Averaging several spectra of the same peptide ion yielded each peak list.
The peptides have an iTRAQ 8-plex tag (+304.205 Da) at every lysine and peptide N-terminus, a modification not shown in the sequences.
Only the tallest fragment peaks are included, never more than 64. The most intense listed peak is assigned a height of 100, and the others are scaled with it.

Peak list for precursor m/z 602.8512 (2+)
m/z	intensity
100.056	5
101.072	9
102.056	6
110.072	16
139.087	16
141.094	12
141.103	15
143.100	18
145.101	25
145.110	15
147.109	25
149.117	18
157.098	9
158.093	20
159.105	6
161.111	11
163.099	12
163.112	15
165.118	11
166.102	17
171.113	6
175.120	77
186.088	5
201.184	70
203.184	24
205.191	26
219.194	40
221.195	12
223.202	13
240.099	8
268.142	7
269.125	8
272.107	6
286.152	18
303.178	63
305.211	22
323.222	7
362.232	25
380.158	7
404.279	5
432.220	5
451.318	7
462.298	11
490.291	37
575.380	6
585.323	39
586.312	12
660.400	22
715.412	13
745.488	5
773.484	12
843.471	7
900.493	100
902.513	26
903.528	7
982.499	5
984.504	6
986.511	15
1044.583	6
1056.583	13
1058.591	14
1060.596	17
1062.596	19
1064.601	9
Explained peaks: y1 at 175.120; y2 at 303.178; b2 at 490.291; b1 at 362.232; b4 at 660.400; whole tag at 305.211; y1-NH3 at 158.093; y2-NH3 at 286.152; y6 at 715.412; b5 at 773.484; a2 at 462.298; immonium Q at 101.072; y7 at 843.471; immonium E at 102.056; a3 at 575.380; a5 at 745.488; y3 at 432.220
Best hit: GQIGLEQR
Match probability: 0.99
Next best: none
Modifications: only the fixed ones | Formula: C44[13C]7H89N16[15N]O16 | Monoisotopic mass: 1203.6878 Da | Share of listed intensity explained: 31% | Protein: Cytochrome bo(3) ubiquinol oxidase subunit 2 (cyoA, P0ABJ1) | Residues whose order the peaks leave open: I3-G4

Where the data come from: Origin (species): Escherichia coli. The experiment used HCD for fragmentation.